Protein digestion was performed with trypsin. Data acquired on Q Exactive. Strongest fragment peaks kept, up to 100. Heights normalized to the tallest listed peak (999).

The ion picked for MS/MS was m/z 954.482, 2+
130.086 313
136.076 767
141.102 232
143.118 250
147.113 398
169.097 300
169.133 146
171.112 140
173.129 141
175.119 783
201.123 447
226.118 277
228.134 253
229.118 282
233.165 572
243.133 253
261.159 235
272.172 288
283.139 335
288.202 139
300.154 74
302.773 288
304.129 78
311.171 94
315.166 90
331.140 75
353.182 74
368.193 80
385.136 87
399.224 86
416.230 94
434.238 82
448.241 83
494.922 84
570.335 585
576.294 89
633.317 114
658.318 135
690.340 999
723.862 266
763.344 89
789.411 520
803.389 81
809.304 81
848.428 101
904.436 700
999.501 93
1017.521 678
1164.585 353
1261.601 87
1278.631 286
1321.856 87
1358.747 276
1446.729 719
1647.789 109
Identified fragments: y1+ (147.113); y4+ (448.241); y6+ (576.294); y7+ (633.317); y8+ (690.340); y9+ (789.411); y10+ (904.436); y11+ (1017.521); y12+ (1164.585); y13+ (1278.631); y15+ (1446.729); y15++ (723.862); y18+ (1647.789); b2+ (261.159); y1-NH3+ (130.086); y11-H2O+ (999.501); y13-NH3+ (1261.601); a2+ (233.165); int PA-CO (141.102); int PA (169.097); int LD-CO (201.123); int LD (229.118); int PAN (283.139); int PANFLD (658.318)
Sequences that fit:
  LFGGSPANFLDVGGGATAEK (0.99)
PTMs: none
Calculated monoisotopic mass: 1906.9425 Da
Matched intensity: 58%
Measured neutral mass: 1906.949 Da
Order taken from the database: L1-F2, G3-S5, P6-A7, G15-A16, T17-E19